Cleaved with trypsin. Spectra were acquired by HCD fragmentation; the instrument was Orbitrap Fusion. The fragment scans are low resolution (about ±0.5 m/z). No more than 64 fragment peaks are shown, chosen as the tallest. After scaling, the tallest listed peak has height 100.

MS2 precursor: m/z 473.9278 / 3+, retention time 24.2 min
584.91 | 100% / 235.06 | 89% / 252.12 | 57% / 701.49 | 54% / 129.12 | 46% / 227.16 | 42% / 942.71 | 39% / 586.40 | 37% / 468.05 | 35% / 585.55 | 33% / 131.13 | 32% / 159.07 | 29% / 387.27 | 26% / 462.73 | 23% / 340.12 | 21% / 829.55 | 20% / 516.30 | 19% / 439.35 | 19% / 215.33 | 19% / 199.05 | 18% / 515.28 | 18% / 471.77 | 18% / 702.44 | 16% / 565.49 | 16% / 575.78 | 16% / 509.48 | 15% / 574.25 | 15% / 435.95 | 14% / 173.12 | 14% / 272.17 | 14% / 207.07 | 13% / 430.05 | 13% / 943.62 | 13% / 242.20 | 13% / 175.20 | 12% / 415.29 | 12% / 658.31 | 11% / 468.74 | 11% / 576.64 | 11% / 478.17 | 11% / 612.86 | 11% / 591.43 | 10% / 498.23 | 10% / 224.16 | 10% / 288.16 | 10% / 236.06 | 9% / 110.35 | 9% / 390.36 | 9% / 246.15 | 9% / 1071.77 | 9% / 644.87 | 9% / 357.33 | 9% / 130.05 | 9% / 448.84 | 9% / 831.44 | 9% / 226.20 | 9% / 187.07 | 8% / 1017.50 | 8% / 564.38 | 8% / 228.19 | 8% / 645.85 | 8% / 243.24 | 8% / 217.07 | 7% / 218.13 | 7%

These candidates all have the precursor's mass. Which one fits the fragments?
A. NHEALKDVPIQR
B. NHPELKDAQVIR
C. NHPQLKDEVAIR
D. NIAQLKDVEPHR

NHPELKDAQVIR, labeled B.

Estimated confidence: 0.99
Labelled peaks:
- y1 or b3^2, 175.20
- a2, 224.16
- b2, 252.12
- y2, 288.16
- y3, 387.27
- y7^2, 415.29
- parent-18^3, 468.05
- y8^2, 471.77
- b4, 478.17
- y4, 515.28
- b5-17, 574.25
- y10^2, 584.91
- y5, 586.40
- b5, 591.43
- y6, 701.49
- y6 M+1, 702.44
- y7, 829.55
- y8, 942.71
- y8 M+1, 943.62
- y9, 1071.77